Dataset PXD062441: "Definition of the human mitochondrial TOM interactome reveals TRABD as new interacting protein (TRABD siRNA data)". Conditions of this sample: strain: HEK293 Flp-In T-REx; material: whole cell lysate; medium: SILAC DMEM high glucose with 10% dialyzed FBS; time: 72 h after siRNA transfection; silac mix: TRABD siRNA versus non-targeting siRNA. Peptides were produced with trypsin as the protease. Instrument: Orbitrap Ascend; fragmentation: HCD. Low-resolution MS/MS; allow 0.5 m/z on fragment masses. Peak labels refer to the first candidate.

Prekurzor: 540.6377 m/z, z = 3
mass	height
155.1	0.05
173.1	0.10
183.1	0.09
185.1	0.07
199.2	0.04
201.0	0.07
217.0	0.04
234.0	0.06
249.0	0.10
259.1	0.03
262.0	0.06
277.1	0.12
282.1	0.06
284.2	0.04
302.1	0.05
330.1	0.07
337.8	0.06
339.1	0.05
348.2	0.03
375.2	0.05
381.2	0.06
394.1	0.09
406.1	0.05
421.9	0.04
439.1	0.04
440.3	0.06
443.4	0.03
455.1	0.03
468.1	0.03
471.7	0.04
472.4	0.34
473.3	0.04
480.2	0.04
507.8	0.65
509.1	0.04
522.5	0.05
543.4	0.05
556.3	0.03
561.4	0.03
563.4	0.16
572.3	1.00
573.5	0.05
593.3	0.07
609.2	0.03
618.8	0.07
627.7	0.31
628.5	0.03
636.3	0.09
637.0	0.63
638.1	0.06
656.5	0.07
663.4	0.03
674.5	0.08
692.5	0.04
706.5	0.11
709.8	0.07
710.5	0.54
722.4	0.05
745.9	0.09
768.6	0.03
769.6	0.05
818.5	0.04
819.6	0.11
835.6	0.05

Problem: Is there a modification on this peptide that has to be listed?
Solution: Reportable modification: yes; a heavy SILAC label on R12 and a heavy SILAC label on R14.

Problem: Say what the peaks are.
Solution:
185.1: y1
282.1: y2
561.4: y4
674.5: y5
394.1: y6(2+)
472.4: y8(2+)
507.8: y9(2+)
572.3: y10(2+)
637.0: y11(2+)
710.5: y12(2+)
745.9: y13(2+)
201.0: b2
348.2: b3
563.4: y10-18(2+)
183.1: b2-18
173.1: a2

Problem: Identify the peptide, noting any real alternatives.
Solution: EAFEEAGVLLLR(+10)PR(+10) [0.99]

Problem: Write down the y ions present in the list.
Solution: y1, y2, y4, y5, y6, y8, y9, y10, y11, y12 and y13.